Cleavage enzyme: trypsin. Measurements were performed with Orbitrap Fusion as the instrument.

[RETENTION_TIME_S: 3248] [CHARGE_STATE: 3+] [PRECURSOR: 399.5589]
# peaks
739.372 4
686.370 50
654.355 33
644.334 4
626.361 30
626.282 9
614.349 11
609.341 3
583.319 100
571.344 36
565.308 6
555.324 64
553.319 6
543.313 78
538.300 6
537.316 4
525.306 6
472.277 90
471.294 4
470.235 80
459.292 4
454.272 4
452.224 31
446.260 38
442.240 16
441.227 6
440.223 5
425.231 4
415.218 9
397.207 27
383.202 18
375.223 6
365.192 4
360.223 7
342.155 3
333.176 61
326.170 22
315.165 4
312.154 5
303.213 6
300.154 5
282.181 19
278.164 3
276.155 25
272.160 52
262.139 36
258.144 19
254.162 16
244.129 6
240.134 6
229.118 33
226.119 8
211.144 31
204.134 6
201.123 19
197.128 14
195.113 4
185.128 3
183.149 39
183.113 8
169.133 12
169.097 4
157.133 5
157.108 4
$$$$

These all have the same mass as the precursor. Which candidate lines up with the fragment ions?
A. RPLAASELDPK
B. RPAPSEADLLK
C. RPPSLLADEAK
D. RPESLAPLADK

Option D.

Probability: 99%
Peak identities:
b5+	583.319
b4+	470.235
y5+	543.313
a5+	555.324
y3+	333.176
y5++	272.160
internal PL-CO	183.149
y4+	446.260
y2+	262.139
b6+	654.355
internal PL	211.144
b4-H2O+	452.224
a6+	626.361
internal PLAD	397.207
internal LAP	282.181
internal SL	201.123
b3+	383.202
a4+	442.240
b2+	254.162
y6+	614.349
internal SL-H2O	183.113
y5-H2O+	525.306
b5-H2O+	565.308
y2-H2O+	244.129
internal LAD	300.154
internal LA-CO	157.133
internal AP	169.097
y3-H2O+	315.165
b3-H2O+	365.192
internal LA	185.128